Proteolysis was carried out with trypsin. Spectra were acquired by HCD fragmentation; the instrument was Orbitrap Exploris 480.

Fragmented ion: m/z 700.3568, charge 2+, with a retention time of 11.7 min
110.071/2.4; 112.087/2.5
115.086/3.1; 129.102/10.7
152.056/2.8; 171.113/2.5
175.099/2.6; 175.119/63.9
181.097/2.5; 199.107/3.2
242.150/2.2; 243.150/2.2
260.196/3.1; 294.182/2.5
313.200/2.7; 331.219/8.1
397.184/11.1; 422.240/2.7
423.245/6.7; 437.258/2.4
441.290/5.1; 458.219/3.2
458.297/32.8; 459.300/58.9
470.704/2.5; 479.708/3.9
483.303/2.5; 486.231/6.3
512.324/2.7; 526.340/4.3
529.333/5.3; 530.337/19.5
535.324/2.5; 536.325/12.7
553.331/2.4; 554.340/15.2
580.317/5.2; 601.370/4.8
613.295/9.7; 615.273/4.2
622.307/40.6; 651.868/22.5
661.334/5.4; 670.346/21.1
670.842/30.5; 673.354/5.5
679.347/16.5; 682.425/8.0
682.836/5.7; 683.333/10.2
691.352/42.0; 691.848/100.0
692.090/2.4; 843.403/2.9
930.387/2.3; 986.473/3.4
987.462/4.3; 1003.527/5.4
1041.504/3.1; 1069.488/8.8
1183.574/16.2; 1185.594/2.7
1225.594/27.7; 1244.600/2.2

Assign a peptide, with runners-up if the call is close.
1. [-17.0265]-QERPVSYPERR	0.85

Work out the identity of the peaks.
- 112.09: imm(R-NH3)
- 175.12: y1
- 331.22: y2
- 397.18: b3
- 580.32: y9++
- 613.30: b10++
- 691.35: precursor-H2O++
- 691.85: precursor-NH3++
- 843.40: b7
- 1003.53: y8
- 1041.50: a9
- 1069.49: b9
- 1225.59: b10

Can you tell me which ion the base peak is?
m/z 691.848 corresponds to precursor-NH3++, i.e. the whole peptide after loss of ammonia.

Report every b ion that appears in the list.
b3, b7, b9 and b10.

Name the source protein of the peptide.
Uncharacterized protein (Amuc_1704, B2UMG6), residues 37 to 47.